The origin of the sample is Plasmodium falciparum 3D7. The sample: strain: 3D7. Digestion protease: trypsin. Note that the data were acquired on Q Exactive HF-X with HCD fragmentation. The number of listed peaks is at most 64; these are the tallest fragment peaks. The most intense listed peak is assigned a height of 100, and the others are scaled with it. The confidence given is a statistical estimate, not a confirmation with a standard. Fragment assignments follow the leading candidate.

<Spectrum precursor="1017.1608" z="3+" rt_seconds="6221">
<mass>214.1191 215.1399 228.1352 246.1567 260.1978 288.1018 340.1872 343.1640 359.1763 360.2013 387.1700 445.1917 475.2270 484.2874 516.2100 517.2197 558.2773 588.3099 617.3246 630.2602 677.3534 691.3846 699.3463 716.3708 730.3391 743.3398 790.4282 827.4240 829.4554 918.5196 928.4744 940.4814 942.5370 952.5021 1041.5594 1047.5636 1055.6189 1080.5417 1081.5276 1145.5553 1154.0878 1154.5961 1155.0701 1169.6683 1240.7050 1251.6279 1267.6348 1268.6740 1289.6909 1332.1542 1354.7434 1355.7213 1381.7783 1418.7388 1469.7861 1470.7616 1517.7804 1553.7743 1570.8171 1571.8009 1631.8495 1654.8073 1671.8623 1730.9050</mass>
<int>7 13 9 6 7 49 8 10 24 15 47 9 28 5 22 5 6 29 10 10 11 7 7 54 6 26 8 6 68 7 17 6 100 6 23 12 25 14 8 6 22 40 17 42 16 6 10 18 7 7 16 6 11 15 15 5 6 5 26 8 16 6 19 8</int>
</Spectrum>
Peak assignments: 260.1978 y2, 677.3534 y6, 790.4282 y7, 918.5196 y8, 1047.5636 y9, 1289.6909 y11, 1418.7388 y12, 1517.7804 y13, 1631.8495 y14, 1730.9050 y15, 1080.5417 y19^2, 1154.0878 y20^2, 1267.6348 y22^2, 1332.1542 y23^2, 288.1018 b2, 387.1700 b3, 516.2100 b4, 630.2602 b5, 743.3398 b6, 1145.5553 y20-17^2, 359.1763 a3, 343.1640 int NVE, 1154.5961 y20^2 13C
Sequence: (ac)-MNVENIFGNEEVNVEEIEKLSNSEIK 0.99
Molecular formula: C130H209N33O49S; Monoisotopic mass: 3048.4598 Da; Error: +0.3 ppm; Protein match: 26S protease regulatory subunit 6A, putative (PF3D7_1130400, Q8II60); Protein positions: 1-26; Taxon: Plasmodium falciparum; Observed mass: 3048.461 Da; Residues whose order the peaks leave open: M1-N2, G8-E11, E16-I17, S21-E24, I25-K26